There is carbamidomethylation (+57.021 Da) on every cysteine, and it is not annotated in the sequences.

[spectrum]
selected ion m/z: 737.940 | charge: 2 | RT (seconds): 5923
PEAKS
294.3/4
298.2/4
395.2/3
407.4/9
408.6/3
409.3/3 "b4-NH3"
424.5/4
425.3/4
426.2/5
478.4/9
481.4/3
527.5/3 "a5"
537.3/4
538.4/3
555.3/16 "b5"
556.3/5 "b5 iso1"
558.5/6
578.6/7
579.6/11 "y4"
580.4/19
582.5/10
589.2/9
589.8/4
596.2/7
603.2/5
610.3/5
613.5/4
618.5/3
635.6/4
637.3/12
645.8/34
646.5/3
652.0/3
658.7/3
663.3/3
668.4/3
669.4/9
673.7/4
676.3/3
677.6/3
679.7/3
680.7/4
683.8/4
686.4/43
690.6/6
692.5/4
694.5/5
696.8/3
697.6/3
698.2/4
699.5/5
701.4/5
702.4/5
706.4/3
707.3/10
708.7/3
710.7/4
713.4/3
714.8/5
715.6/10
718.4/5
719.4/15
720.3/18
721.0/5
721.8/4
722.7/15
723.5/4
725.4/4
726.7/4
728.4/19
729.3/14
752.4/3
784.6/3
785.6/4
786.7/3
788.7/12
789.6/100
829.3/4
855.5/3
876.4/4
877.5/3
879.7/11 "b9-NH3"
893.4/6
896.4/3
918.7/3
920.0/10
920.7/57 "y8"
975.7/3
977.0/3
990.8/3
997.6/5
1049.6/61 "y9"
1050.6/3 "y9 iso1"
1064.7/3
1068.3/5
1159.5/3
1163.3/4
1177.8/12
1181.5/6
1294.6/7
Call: KIALEGANVIYKR
How sure: 85%
Formula: C67H115N19O18 | Matched intensity: 20% | Bond coverage: 3 of 12 | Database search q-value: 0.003 | Protein match: TATA box-binding protein-like 1 (Tbpl1, P62340) | Protein positions: 30-42 | Taxon: Mus musculus | Order not fixed by the main ion series: K1-L4, G6-V9, I10-R13

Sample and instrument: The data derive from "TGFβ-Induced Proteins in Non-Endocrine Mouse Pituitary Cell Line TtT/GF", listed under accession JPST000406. The specimen is from Mus musculus. Recorded for this sample: strain: TtT/GF; material: cultured cells; silac mix: vehicle (light) and SB431542 TGFβ receptor I inhibitor (heavy); fraction: fraction 22. Enzyme: trypsin. Measured on LTQ Orbitrap. Fragment tolerance: 0.5 m/z.